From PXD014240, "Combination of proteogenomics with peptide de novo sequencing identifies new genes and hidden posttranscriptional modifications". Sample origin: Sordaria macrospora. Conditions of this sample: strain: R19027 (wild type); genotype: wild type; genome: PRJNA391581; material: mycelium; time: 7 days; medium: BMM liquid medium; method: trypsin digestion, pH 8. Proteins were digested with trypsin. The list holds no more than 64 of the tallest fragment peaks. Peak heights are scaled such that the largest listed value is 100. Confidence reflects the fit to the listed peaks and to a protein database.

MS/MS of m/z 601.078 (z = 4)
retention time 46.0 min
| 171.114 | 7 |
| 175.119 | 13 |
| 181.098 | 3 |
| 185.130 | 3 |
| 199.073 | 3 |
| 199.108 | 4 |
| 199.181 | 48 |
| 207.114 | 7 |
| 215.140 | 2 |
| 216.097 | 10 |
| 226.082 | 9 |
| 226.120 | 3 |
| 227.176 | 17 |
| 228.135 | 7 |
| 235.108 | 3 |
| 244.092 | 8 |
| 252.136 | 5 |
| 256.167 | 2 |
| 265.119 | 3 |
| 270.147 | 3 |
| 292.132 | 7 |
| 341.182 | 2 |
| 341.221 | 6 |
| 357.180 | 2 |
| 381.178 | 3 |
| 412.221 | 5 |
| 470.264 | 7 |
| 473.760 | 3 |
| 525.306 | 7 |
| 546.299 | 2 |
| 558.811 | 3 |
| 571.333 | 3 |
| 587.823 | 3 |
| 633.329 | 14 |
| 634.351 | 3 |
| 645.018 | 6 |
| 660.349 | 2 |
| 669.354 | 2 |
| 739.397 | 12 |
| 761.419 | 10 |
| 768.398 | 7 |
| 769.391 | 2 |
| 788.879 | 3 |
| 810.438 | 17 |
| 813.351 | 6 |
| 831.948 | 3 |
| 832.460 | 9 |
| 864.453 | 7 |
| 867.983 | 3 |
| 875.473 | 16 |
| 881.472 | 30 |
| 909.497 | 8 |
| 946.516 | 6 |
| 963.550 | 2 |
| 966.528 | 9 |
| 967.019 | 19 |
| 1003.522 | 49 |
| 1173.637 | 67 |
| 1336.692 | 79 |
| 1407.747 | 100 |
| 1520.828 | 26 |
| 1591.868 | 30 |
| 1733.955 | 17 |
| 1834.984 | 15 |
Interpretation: IINEPTAAAIAYGLGANKSNKER
Match confidence: 99%
Modified residues: none; Theoretical neutral mass: 2400.2761 Da; Matched intensity: 89%; Backbone bonds with an ion: 19 of 22; Source protein: non-chaperonin molecular chaperone ATPase (SMACR_04972, A0A8S8ZGD3); Residues: 243-265; Measured neutral mass: 2400.283 Da; Order taken from the database: N20-E22
What each peak is: int. GL = 171.11, y1 = 175.12, int. PT-H2O = 181.10, int. AI = 185.13, int. PT = 199.11, a2 = 199.18, int. AY-CO = 207.11, int. NE-CO = 216.10, int. NE-H2O = 226.08, b2 = 227.18, int. IN = 228.14, int. AY = 235.11, int. NE = 244.09, int. PTA-H2O = 252.14, int. AAI = 256.17, int. PTA = 270.15, int. AYG = 292.13, int. PTAA = 341.18, b3 = 341.22, int. INE = 357.18, int. PTAAA = 412.22, b4 = 470.26, y8^2 = 473.76, int. PTAAAI = 525.31, y4 = 546.30, y10^2 = 558.81, y5 = 633.33, y12-NH3^2 = 660.35, b7 = 739.40, y6 = 761.42, b8 = 810.44, y16^2 = 831.95, b9-NH3 = 864.45, y7 = 875.47, b9 = 881.47, y8 = 946.52, y19^2 = 966.53, y9 = 1003.52, y11 = 1173.64, y12 = 1336.69, y13 = 1407.75, y14 = 1520.83, y15 = 1591.87, y17 = 1733.96, y18 = 1834.98